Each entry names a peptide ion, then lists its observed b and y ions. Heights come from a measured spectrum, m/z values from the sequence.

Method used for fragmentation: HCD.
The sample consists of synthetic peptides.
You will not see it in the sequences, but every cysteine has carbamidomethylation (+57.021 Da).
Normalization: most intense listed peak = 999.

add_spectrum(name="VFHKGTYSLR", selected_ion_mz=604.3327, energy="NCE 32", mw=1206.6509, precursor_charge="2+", masses=np.array([175.119,288.203,384.203,412.735,481.264,512.298,538.298,554.799,639.346,696.367,824.462,833.430,961.521]), heights=np.array([220,90,400,100,889,80,50,240,60,999,789,30,300]), ion=["y1","y2","b3","y7++","y8++","b4","y4","y9++","y5","y6","y7","b7","y8"])

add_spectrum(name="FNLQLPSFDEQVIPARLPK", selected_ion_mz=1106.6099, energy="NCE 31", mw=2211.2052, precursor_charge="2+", masses=np.array([244.166,262.119,375.203,503.261,616.345,681.441,750.414,794.525,798.941,855.483,893.593,919.512,976.054,1021.652,1062.526,1150.694,1265.721,1412.790,1499.822,1531.779,1596.874,1709.958]), heights=np.array([50,280,180,180,130,509,20,80,190,90,40,20,60,50,20,120,70,40,40,20,999,130]), ion=["y2","b2","b3","b4","b5","y6","y13++","y7","y14++","y15++","y8","y16++","y17++","y9","b9","y10","y11","y12","y13","b13","y14","y15"])

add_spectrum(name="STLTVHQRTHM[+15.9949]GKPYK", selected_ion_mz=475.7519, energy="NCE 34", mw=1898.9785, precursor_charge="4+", masses=np.array([147.113,189.087,310.176,370.194,403.219,407.229,421.221,438.723,455.895,466.907,499.930,533.612,567.298,571.307,581.310,592.345,604.989,631.327,699.857,739.381,749.391,799.915]), heights=np.array([450,749,160,40,50,809,40,40,30,869,430,789,210,889,60,130,120,569,999,90,390,390]), ion=["y1","b2","y2","y6++","b4","y3","y10+++","y7++","b12+++","y11+++","y12+++","y13+++","y9++","y14+++","b10++","y5","y15+++","y10++","y11++","y6","y12++","y13++"])

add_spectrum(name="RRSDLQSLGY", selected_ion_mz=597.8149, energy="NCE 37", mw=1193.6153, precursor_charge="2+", masses=np.array([182.081,239.103,313.210,314.680,352.187,378.709,400.242,422.225,439.219,478.767,507.278,515.268,567.277,628.353,680.361,756.411,843.443,1013.549,1038.521]), heights=np.array([636,753,208,221,65,830,104,999,39,272,337,402,26,195,39,104,39,26,26]), ion=["y1","y2","b2","b5++","y3","b6++","b3","b7++","y4","b8++","b9++","b4","y5","b5","y6","b6","b7","b9","y9"])

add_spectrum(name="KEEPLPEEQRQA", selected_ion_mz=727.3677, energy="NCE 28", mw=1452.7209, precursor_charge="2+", masses=np.array([258.145,387.187,429.209,502.273,534.278,597.324,598.799,618.815,631.316,663.320,682.844,760.358,823.420,857.411,952.462,970.495,1067.548,1196.591,1325.633]), heights=np.array([90,470,140,160,120,300,120,100,60,50,50,50,40,879,70,50,999,180,130]), ion=["b2","b3","y7++","y4","y9++","b5","y10++","b10++","y5","y11++","b11++","y6","b7","y7","b8","y8","y9","y10","y11"])

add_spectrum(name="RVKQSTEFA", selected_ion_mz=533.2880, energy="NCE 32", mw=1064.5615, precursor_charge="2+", masses=np.array([237.123,256.177,350.709,384.272,415.230,488.764,512.330,599.362,700.410,829.453,976.521]), heights=np.array([669,130,70,160,330,230,230,120,210,999,20]), ion=["y2","b2","b6++","b3","b7++","b8++","b4","b5","b6","b7","b8"])